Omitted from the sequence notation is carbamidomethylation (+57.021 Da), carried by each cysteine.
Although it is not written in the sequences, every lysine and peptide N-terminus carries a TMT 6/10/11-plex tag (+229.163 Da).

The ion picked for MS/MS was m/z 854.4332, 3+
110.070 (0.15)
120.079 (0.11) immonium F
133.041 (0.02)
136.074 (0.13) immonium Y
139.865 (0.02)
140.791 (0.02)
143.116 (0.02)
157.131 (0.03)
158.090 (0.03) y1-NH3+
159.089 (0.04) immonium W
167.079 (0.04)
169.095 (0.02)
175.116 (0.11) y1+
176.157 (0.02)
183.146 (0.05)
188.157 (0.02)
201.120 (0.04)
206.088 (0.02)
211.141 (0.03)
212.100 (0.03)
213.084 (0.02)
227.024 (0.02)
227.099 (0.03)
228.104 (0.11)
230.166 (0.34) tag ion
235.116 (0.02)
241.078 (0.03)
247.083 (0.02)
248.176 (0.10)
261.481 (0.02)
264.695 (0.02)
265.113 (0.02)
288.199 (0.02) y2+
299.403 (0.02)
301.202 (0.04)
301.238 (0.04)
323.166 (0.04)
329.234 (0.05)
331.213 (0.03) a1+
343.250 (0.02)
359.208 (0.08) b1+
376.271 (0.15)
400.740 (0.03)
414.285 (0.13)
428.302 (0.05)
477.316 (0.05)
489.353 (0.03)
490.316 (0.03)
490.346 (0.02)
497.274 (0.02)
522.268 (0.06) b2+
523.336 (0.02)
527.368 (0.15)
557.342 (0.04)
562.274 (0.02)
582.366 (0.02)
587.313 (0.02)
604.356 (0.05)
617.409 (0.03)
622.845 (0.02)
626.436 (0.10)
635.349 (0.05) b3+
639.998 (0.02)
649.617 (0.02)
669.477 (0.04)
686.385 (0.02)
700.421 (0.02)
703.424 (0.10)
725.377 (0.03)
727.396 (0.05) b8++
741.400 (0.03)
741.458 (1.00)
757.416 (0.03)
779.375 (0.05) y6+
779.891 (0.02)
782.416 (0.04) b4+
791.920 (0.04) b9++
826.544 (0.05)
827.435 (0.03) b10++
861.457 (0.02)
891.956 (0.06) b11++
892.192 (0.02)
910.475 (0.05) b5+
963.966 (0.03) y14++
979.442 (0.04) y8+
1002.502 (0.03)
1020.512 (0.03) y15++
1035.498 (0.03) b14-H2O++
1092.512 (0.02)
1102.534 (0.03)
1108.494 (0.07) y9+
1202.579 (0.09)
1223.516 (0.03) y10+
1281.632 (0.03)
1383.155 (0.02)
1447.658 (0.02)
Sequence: EYLFQAKDEAEMSSWLR (firm)
Monoisotopic mass: 2560.3038 Da; Error: -10.1 ppm; Organism: Mus musculus; Observed mass: 2560.278 Da; Residues whose order the peaks leave open: A6-K7, M12-W15

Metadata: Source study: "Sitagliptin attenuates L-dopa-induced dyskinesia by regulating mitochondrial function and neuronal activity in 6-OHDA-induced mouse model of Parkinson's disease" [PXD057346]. In terms of species, the sample is from Mus musculus. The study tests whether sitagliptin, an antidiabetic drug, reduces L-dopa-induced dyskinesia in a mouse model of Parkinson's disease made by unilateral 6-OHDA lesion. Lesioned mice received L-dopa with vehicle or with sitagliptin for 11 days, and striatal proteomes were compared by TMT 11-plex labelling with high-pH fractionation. Sample conditions: run type: fraction series; material: striatum; mixed conditions: vehicle + L-dopa and sitagliptin + L-dopa; fraction: fraction 09. Protein cleavage by trypsin. Instrument: Orbitrap Exploris 240 (fragmentation by HCD).